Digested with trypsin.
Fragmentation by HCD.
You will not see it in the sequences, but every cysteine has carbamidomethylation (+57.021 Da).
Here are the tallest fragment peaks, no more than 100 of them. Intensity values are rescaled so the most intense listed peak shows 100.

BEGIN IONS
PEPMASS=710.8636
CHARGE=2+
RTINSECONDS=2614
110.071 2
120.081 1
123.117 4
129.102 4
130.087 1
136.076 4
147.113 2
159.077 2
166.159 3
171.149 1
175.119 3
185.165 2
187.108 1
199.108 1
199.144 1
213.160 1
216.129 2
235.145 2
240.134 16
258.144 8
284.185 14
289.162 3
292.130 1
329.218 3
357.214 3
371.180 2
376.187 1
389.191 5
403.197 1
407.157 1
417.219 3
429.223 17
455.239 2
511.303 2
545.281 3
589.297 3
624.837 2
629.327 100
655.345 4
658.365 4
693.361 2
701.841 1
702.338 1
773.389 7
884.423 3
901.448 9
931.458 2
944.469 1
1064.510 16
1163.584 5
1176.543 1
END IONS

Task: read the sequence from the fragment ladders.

The precursor ion at m/z 710.8636 carries charge 2+, so its neutral mass is 1419.713 Da.

The y ions, taken from the C-terminus, build up from water plus a proton (19.018):
y1 175.119: +156.101 = R
y ion 289.162: +114.043 = tentatively N, or G + G
y ion 417.219: +128.057 = Q
y ion 545.281: +128.062 = Q
y ion 658.365: +113.084 = L/I
y ion 773.389: +115.024 = D
y ion 901.448: +128.059 = Q
y ion 1064.510: +163.062 = Y
y ion 1163.584: +99.074 = V
Delta (MH+ - last y): 257.14 = a mass that would fit A + W, or E + K, or R + T

b ladder, read from the N-terminal end, beginning with a proton (1.007):
b2 159.077: +158.070 = a mass that would fit A + S, or G + T
b3 258.144: +99.067 = V
b4 357.214: +99.070 = V

Reading, N- to C-terminus: {158.070}VVYQDLQQ{114.043}R (unresolved stretches are given as masses). Leu and Ile weigh the same, so both are written L.

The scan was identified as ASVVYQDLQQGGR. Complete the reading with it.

The gap of 158.070 is AS, calculated 158.069.
The gap of 114.043 is GG, calculated 114.043.
Whole peptide: calculated 1419.711 Da, measured 1419.713.

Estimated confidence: 99%
Assignments:
m/z 175.119: y1
m/z 289.162: y3
m/z 417.219: y4
m/z 545.281: y5
m/z 658.365: y6
m/z 773.389: y7
m/z 901.448: y8
m/z 1064.510: y9
m/z 1163.584: y10
m/z 159.077: b2
m/z 258.144: b3
m/z 357.214: b4
m/z 884.423: y8-NH3
m/z 240.134: b3-H2O
m/z 329.218: a4
m/z 407.157: int YQD
m/z 136.076: immonium Y